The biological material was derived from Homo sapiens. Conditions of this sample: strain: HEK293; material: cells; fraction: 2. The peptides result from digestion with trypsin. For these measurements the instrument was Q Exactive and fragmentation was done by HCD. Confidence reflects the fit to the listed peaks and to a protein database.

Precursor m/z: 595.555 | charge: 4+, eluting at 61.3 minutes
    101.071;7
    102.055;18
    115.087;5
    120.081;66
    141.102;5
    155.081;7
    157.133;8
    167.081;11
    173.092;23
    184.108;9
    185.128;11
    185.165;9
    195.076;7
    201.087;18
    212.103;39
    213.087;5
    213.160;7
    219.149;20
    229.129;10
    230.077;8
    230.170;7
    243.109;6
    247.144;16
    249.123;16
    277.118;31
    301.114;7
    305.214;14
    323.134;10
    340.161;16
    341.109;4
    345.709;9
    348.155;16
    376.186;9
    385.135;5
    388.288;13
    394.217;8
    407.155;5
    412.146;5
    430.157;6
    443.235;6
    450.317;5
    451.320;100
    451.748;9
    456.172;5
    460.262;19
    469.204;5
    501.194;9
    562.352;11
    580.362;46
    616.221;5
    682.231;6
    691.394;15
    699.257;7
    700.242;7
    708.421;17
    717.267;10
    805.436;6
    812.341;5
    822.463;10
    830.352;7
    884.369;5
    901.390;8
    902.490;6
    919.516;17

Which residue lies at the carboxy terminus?
Lysine, i.e. K.

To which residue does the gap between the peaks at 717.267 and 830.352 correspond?
A residue mass of 113.084, that of leucine or isoleucine (L/I), matches the observed gap of 113.085.

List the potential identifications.
AEDNADTLALVFEAPNQEK[+304.2071]
Estimated confidence: very high, 99%

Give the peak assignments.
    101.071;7 Imm-Q
    102.055;18 Imm-E
    115.087;5 none
    120.081;66 Imm-F
    141.102;5 none
    155.081;7 none
    157.133;8 int LA-28
    167.081;11 none
    173.092;23 a(2)
    184.108;9 int PN-28
    185.128;11 int LA
    185.165;9 int LV-28
    195.076;7 none
    201.087;18 b(2)
    212.103;39 int PN
    213.087;5 none
    213.160;7 int LV
    219.149;20 int VF-28
    229.129;10 none
    230.077;8 int DN
    230.170;7 none
    243.109;6 int NQ
    247.144;16 int VF
    249.123;16 int FE-28
    277.118;31 int FE
    301.114;7 int DNA
    305.214;14 tag ion
    323.134;10 none
    340.161;16 int PNQ
    341.109;4 none
    345.709;9 y(3)-18^2
    348.155;16 int FEA
    376.186;9 int VFE
    385.135;5 none
    388.288;13 none
    394.217;8 none
    407.155;5 none
    412.146;5 b(4)-18
    430.157;6 b(4)
    443.235;6 none
    450.317;5 none
    451.320;100 y(1)
    451.748;9 y(5)-17^2
    456.172;5 none
    460.262;19 y(5)^2
    469.204;5 int PNQE
    501.194;9 b(5)
    562.352;11 y(2)-18
    580.362;46 y(2)
    616.221;5 b(6)
    682.231;6 none
    691.394;15 y(3)-17
    699.257;7 b(7)-18
    700.242;7 b(7)-17
    708.421;17 y(3)
    717.267;10 b(7)
    805.436;6 y(4)-17
    812.341;5 b(8)-18
    822.463;10 y(4)
    830.352;7 b(8)
    884.369;5 b(9)-17
    901.390;8 b(9)
    902.490;6 y(5)-17
    919.516;17 y(5)

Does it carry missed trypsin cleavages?
Count: 0.